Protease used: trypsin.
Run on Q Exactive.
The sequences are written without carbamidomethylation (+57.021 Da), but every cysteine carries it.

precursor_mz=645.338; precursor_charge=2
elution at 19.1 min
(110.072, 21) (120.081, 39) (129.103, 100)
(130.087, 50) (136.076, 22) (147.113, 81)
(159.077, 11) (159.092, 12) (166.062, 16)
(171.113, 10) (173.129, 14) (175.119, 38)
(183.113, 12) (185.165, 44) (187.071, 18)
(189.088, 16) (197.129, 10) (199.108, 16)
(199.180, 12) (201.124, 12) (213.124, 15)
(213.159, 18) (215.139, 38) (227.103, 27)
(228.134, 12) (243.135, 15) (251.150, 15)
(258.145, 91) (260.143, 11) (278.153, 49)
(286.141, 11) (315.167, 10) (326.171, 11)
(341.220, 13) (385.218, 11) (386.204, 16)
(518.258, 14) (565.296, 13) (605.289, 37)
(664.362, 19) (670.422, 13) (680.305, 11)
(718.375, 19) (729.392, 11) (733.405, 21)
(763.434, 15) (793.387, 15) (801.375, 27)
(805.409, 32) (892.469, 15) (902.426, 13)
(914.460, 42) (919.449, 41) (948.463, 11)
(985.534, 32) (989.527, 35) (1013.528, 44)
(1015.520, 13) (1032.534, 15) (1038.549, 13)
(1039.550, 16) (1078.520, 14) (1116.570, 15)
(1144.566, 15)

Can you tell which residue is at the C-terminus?
K, that is, lysine.

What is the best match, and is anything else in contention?
SGLLNSLSDQQK
Confidence: near certain, 99%

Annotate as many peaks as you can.
y1-H2O (129.103); y1-NH3 (130.087); y1 (147.113); b3 (258.145); int(LNS) (315.167); int(LLN) (341.220); y3-H2O (385.218); y3-NH3 (386.204); y4 (518.258); y5 (605.289); y6 (718.375); y7 (805.409); y8-NH3 (902.426); y8 (919.449); y9 (1032.534)

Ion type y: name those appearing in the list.
y1, y4, y5, y6, y7, y8 and y9.